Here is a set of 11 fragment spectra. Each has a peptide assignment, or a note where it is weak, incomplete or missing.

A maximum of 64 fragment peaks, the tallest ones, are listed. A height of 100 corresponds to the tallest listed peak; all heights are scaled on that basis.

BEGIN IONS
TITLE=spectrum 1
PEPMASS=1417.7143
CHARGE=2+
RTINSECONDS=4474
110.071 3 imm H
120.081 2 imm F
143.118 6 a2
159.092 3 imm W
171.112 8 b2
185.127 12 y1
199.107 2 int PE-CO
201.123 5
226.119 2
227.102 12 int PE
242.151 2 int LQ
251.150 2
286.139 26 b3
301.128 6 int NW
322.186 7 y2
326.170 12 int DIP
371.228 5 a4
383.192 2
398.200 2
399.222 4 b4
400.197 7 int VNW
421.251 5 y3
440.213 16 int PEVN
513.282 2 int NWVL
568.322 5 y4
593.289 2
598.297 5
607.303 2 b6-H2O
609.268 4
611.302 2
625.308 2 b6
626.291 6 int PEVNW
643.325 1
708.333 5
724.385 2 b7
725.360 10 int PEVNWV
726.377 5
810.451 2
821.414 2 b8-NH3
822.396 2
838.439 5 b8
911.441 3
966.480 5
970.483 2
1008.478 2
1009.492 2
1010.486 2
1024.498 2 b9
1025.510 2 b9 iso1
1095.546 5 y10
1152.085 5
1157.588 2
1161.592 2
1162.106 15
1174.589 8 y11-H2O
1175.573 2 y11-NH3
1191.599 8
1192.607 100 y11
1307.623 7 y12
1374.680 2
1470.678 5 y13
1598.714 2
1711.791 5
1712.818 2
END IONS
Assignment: GIDIPEVNWVLQYDPPSNASAFVHR[+10.0083] (99%)
Modified residues: a heavy SILAC label on R25 | Monoisotopic mass: 2833.4063 Da | Species: Homo sapiens | Residues the ladder does not order: G1-I2, P5-E6, V10-Q12, P16-A21

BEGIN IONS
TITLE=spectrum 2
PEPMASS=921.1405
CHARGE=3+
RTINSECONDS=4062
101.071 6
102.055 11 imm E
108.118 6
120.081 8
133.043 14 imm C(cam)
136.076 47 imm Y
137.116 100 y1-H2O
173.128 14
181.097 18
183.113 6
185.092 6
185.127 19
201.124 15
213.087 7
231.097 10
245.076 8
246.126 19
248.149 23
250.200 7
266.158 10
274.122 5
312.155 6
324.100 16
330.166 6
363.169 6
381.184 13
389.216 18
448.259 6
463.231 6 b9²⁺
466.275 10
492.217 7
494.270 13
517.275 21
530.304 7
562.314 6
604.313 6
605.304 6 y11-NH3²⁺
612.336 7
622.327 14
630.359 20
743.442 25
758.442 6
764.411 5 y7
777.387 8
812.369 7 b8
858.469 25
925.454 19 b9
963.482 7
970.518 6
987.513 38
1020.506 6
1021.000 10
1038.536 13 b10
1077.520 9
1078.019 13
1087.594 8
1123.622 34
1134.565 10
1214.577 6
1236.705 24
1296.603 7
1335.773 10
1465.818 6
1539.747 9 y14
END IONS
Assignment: IGC[+57.0215]HGSSLLILAPSEAEYVNSLASHK[+8.0142] (60%) or something unlisted (40%)

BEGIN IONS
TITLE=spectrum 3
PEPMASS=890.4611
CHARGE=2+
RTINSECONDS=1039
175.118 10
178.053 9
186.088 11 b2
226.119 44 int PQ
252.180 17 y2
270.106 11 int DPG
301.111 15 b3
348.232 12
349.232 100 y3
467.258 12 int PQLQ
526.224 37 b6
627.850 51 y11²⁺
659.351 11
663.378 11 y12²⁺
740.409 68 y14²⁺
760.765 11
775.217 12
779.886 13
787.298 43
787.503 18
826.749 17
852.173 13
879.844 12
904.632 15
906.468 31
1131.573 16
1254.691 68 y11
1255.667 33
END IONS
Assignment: GQDPGAPQLQSESK[+8.0142]PPK[+8.0142] (80%) or something unlisted (20%)

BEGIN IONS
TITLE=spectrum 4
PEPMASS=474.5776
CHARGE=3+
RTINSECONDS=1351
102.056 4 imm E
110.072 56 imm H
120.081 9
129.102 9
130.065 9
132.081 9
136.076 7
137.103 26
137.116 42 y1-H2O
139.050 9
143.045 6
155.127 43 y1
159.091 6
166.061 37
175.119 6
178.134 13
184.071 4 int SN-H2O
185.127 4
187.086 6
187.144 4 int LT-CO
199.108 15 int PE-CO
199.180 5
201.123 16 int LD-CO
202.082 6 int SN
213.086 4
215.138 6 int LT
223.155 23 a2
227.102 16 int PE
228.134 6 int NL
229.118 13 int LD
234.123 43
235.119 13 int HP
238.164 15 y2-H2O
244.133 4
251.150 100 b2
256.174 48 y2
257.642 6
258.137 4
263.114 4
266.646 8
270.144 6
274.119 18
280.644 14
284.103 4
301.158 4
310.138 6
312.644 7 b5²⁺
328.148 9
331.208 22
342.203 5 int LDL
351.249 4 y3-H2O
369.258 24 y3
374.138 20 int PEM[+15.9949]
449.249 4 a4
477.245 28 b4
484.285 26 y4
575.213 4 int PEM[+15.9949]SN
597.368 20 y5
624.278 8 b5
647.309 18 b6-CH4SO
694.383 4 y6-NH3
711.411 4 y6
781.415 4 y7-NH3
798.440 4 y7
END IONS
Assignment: LHPEM[+15.9949]SNLDLTK[+8.0142] (99%)
Modified residues: oxidation on M5 and a heavy SILAC label on K12 | Monoisotopic mass: 1420.7112 Da | Species: Homo sapiens | Residues the ladder does not order: L1-H2, P3-E4

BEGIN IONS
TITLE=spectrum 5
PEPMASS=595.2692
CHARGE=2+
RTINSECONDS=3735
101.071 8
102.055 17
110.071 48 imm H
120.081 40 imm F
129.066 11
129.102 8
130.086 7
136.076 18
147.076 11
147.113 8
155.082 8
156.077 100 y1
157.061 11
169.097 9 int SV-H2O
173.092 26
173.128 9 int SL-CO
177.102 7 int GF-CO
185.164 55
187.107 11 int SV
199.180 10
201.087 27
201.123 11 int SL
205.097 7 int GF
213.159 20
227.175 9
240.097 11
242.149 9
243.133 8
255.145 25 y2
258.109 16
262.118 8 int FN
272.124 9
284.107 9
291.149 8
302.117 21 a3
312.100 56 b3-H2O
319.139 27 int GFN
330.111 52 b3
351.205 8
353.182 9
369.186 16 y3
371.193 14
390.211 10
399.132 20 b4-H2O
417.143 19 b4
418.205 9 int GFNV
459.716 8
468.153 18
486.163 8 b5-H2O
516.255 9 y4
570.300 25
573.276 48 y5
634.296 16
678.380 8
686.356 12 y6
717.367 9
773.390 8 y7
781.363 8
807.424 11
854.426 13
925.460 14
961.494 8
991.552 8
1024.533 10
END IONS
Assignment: C[+39.9949]SVSSLGFNVH (70%) or something unlisted (30%)

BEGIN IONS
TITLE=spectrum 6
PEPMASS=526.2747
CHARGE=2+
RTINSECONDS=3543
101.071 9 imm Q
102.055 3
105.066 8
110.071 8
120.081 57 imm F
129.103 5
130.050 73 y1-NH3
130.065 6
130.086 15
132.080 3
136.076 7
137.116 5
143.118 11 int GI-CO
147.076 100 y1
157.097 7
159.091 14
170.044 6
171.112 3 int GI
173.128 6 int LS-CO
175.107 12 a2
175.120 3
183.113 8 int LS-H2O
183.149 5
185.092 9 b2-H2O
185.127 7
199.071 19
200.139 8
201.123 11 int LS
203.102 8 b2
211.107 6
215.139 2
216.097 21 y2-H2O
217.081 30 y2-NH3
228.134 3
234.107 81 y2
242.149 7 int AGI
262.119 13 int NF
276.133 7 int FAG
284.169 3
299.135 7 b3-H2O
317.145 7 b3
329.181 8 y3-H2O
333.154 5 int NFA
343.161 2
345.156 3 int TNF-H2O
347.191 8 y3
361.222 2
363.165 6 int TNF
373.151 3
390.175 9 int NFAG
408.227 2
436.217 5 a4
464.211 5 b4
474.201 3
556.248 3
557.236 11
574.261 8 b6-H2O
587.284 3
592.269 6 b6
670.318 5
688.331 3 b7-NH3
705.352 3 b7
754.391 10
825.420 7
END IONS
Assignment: TTNFAGILSQ (99%)
Modified residues: none | Monoisotopic mass: 1050.5346 Da | Species: Homo sapiens | Residues the ladder does not order: A5-G6

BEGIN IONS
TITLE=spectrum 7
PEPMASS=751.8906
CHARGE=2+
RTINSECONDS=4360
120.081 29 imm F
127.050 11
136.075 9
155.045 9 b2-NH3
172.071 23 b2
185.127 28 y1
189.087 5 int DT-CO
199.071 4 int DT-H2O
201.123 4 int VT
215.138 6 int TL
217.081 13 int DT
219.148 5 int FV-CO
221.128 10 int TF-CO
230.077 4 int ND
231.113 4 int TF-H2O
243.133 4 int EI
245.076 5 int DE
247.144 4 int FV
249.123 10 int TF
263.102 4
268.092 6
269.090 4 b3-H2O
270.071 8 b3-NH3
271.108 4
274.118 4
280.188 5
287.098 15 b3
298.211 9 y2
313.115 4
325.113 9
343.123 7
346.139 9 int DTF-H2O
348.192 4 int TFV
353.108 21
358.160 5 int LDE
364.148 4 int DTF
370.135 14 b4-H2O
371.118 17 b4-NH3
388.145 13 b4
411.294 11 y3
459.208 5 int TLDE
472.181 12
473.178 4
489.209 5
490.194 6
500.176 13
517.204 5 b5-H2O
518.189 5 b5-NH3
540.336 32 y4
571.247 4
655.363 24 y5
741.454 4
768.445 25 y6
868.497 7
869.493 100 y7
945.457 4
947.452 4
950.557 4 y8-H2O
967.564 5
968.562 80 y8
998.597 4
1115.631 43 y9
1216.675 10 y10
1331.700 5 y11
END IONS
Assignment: GNDTFVTLDEILR[+10.0083] (99%)
Modified residues: a heavy SILAC label on R13 | Monoisotopic mass: 1501.7652 Da | Species: Homo sapiens | Residues the ladder does not order: G1-N2

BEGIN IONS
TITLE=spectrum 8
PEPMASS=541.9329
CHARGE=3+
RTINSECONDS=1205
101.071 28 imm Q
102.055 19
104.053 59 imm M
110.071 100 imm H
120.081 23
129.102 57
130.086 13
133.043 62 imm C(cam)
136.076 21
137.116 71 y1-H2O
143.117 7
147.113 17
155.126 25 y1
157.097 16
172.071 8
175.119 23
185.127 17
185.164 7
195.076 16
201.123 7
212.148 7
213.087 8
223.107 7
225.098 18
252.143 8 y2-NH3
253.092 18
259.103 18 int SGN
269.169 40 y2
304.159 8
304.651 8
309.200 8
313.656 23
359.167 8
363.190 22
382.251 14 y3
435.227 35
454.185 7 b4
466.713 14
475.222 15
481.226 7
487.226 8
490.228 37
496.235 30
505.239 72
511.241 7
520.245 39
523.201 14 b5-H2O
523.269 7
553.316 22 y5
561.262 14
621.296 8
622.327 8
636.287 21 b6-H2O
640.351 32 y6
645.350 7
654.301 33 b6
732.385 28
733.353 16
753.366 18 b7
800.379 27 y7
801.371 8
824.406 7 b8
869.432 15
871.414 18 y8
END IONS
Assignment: MGQHSLVAC[+57.0215]SGNLNK[+8.0142] (99%)
Modified residues: carbamidomethylation on C9 and a heavy SILAC label on K15 | Monoisotopic mass: 1622.7748 Da | Species: Homo sapiens | Residues the ladder does not order: M1-H4, S5-L6, G11-N12

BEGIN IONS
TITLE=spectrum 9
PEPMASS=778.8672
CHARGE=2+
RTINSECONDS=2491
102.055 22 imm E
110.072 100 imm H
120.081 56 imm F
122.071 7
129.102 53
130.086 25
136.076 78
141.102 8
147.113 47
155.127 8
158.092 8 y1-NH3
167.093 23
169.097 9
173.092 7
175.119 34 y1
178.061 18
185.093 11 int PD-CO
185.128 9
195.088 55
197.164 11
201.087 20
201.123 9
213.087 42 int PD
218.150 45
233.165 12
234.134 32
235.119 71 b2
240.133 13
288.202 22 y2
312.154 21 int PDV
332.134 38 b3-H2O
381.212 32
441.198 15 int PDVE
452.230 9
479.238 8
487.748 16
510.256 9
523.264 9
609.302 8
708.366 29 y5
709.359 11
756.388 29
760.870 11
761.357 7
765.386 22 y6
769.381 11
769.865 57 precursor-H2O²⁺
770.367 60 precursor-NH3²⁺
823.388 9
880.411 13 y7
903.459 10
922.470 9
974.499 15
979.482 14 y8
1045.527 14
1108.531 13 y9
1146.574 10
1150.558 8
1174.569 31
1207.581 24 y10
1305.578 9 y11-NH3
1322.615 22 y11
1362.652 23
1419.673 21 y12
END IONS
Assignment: HPDVEVDGFSE[+57.0215]LR (65%) or HPDVEVD[+57.0215]GFSELR (5%) or something unlisted (30%)
Too few site-determining ions to place the modification firmly.

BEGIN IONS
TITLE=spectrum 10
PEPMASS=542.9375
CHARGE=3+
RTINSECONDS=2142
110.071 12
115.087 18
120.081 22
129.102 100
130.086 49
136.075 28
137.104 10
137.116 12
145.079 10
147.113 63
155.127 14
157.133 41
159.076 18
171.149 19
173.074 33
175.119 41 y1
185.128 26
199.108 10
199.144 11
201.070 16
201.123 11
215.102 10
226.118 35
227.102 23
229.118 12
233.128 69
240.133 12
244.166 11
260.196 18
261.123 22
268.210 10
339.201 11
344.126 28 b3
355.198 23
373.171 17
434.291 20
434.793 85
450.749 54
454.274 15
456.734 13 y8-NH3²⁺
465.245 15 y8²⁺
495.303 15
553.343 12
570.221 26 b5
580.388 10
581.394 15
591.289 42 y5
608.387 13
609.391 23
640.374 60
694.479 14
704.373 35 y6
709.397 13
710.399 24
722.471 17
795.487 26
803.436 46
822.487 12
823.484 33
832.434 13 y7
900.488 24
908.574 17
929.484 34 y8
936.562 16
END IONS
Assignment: M[+15.9949]VD[-18.0106]PEKPQLGMIDR (85%) or something unlisted (15%)
Modified residues: oxidation on M1 and dehydration on D3 | Monoisotopic mass: 1625.7905 Da | Species: Homo sapiens | Residues the ladder does not order: M1-D3, P4-E5, G10-D13

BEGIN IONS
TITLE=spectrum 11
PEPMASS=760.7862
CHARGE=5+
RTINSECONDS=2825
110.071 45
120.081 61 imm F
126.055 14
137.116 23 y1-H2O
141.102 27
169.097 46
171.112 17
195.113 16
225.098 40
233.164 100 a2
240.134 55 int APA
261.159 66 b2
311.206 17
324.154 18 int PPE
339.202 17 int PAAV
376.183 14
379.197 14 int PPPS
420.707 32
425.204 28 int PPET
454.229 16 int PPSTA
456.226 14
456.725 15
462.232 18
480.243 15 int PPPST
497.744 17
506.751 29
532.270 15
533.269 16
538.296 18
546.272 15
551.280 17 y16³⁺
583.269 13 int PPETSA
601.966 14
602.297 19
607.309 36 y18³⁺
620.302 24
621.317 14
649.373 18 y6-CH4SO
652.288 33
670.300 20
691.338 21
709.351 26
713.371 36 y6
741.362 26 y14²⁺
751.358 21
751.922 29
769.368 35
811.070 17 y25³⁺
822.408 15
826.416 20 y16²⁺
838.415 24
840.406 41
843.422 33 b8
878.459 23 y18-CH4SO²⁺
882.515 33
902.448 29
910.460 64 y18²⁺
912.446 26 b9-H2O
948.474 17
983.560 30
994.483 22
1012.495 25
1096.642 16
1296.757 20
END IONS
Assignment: IFPPETSASVAATPPPSTASAPAAVNSSASADK[+8.0142]PLSNM[+15.9949]K[+8.0142] (60%) or something unlisted (40%)

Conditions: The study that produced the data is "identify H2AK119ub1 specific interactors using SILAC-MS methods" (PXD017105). Derived from Homo sapiens. Recorded for this sample: strain: HEK293T; material: nuclear extract pull-down; extract: mononucleosome pull-down, in-gel digest; bait: H2AK119ub1 mononucleosome and unmodified H2A mononucleosome mixed. Digestion protease: trypsin. How were the spectra acquired? On Q Exactive, using HCD.